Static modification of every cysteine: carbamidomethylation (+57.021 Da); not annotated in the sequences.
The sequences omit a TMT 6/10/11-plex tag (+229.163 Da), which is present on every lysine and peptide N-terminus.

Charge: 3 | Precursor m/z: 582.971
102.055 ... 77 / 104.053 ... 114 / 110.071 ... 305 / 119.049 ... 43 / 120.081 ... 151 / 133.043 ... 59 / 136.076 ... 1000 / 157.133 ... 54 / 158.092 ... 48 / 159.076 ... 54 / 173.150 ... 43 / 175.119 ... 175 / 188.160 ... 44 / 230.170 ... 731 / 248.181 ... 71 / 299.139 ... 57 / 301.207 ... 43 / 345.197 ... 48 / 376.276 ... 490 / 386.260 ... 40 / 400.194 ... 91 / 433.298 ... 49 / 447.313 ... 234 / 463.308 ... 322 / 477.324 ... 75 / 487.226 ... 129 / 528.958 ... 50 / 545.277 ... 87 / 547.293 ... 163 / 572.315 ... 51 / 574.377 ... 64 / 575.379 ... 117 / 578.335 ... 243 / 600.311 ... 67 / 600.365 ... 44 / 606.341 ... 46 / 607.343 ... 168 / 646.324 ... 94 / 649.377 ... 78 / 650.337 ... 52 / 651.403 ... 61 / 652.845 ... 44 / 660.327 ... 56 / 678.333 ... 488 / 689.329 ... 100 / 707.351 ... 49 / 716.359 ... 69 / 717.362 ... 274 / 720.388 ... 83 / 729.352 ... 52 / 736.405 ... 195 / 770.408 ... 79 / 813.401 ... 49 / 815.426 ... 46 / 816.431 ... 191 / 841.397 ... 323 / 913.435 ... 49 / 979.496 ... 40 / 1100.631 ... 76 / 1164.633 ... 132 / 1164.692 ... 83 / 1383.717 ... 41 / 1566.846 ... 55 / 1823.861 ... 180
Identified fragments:
y1	376.276
y2	463.308
y3	578.335
y4	649.377
y5	736.405
b1	345.197
b3	547.293
b4	678.333
b5	841.397
b4-H2O	660.327
a4	650.337
a5	813.401
internal SA	159.076
imm M	104.053
imm Y	136.076
intact tag	230.170
Matches:
  DTTMYAVSADSK: 0.99
Modifications: only the fixed ones
Monoisotopic mass: 1745.8911 Da
Matched intensity: 51%
Precursor neutral mass: 1745.891 Da

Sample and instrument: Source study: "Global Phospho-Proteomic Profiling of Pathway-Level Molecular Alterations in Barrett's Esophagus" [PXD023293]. The sample material stems from Homo sapiens. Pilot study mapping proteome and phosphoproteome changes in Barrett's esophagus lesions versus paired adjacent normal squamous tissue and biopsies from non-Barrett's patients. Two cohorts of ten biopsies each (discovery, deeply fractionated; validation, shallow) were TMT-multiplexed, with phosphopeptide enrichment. Recorded for this sample: material: esophageal biopsy; multiplexed: Barrett's esophagus, paired adjacent normal and non-Barrett's control biopsies. The protein sample was treated with trypsin for digestion. Analysis was carried out on Q Exactive HF-X. The peak lists were processed by MaxQuant, which moves fragments of known charge to their 1+ m/z.